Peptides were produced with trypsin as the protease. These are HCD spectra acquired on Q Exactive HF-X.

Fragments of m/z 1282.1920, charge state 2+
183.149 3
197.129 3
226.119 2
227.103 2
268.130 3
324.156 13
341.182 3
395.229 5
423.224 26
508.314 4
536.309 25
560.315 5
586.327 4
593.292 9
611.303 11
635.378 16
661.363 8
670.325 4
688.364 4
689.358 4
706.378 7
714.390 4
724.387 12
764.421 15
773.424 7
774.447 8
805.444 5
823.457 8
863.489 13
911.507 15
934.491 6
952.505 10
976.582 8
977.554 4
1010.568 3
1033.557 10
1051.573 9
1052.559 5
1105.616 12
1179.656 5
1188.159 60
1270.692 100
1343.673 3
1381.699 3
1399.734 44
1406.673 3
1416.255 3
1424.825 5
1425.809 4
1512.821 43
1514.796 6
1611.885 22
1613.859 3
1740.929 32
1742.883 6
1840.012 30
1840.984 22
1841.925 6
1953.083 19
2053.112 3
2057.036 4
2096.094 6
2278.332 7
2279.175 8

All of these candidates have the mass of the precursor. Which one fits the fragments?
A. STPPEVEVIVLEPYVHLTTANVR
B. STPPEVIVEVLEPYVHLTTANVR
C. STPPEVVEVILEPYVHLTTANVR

B, i.e. STPPEVIVEVLEPYVHLTTANVR. Count of matched b and y ions: 14 for A, 18 for B and 12 for C.

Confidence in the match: 0.99
Peak labels:
- 1270.69: y11
- 1188.16: y21^2+
- 1399.73: y12
- 1512.82: y13
- 1740.93: y15
- 1840.01: y16
- 423.22: int. PPEV
- 536.31: int. PPEVI
- 1611.89: y14
- 1953.08: y17
- 635.38: int. PPEVIV
- 911.51: y8
- 324.16: int. PPE
- 724.39: b7
- 611.30: b6
- 1033.56: b10-H2O
- 952.51: b9
- 1051.57: b10
- 593.29: b6-H2O
- 823.46: b8
- 774.45: y7
- 661.36: y6
- 706.38: b7-H2O
- 934.49: b9-H2O
- 805.44: b8-H2O
- 560.32: y5
- 1010.57: y9
- 268.13: b3-H2O
- 227.10: int. PE